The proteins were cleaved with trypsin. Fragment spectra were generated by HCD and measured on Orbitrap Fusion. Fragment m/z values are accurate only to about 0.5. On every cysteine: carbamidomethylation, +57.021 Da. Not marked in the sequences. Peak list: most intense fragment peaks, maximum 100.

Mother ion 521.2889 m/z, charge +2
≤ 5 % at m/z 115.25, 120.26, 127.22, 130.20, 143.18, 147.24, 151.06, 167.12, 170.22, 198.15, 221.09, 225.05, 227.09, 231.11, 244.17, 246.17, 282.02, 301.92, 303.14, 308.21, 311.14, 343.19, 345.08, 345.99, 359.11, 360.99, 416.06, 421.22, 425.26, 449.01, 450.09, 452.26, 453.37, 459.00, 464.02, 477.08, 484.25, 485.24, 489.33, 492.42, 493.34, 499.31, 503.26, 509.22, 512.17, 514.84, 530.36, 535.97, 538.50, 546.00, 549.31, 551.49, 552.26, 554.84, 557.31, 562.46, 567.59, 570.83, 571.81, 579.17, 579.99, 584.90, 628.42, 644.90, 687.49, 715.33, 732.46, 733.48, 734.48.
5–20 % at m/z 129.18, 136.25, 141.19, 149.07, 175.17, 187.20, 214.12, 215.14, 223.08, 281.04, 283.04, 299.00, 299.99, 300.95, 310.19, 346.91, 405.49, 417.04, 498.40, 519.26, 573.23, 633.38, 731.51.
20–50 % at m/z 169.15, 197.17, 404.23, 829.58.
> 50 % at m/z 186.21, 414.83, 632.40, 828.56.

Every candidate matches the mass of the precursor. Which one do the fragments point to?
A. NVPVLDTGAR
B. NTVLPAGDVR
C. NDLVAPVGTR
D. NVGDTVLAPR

A, that is, NVPVLDTGAR. Matches (b and y ions) = 12 for A, 2 for B, 4 for C and 6 for D.

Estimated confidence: near certain, 99%
Explained peaks:
- y1, 175.17
- a2, 186.21
- b2-NH3, 197.17
- b2, 214.12
- y2, 246.17
- y3, 303.14
- y4, 404.23
- y8(2+), 414.83
- y5, 519.26
- y6, 632.40
- y6 M+1, 633.38
- y7, 731.51
- y7 M+1, 732.46
- y8, 828.56
- y8 M+1, 829.58